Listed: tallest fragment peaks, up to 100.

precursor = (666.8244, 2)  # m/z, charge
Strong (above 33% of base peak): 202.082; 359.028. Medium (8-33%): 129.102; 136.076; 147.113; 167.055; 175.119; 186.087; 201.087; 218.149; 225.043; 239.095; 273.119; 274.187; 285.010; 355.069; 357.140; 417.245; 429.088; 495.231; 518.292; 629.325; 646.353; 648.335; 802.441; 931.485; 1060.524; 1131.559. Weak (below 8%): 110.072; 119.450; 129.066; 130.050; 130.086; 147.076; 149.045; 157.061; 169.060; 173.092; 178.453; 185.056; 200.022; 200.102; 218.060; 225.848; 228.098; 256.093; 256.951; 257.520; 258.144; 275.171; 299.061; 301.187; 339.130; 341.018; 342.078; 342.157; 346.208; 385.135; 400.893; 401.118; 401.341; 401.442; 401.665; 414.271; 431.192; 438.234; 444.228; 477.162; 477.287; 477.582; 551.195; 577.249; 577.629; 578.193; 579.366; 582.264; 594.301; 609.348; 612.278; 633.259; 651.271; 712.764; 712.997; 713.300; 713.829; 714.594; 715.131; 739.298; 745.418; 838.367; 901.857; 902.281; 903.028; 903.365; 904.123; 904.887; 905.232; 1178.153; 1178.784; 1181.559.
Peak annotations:
ion	m/z
y1	147.113
y2	218.149
y3	346.208
y4	417.245
y5	518.292
y6	646.353
y7	745.418
y8	802.441
y9	931.485
y10	1060.524
y11	1131.559
b2	202.082
b3	273.119
y1-H2O	129.102
y1-NH3	130.086
y6-NH3	629.325
b2-NH3	185.056
b3-NH3	256.093
b4-NH3	385.135
Candidates, best first:
* SNAEEGVQTAQAK (prob. 99%)
Modified residues: none | Monoisotopic mass: 1331.6317 Da | Precursor mass error: +1.9 ppm | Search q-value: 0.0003 | From protein: MICOS complex subunit (A0A0F7SKQ0) | Location: 380-392 | Taxon: Phaffia rhodozyma | Precursor neutral mass: 1331.634 Da | Residues the ladder does not order: S1-N2

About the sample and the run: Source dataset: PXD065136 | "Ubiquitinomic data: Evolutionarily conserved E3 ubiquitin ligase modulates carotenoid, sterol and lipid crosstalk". This sample is of Phaffia rhodozyma origin. Sample details: strain: CBS 6938; material: cells; time: 12 h culture; extract: K-ε-GG ubiquitin remnant peptide enrichment. The digest was prepared with trypsin. The mass spectrometer used was Q Exactive HF-X, with HCD as the fragmentation method.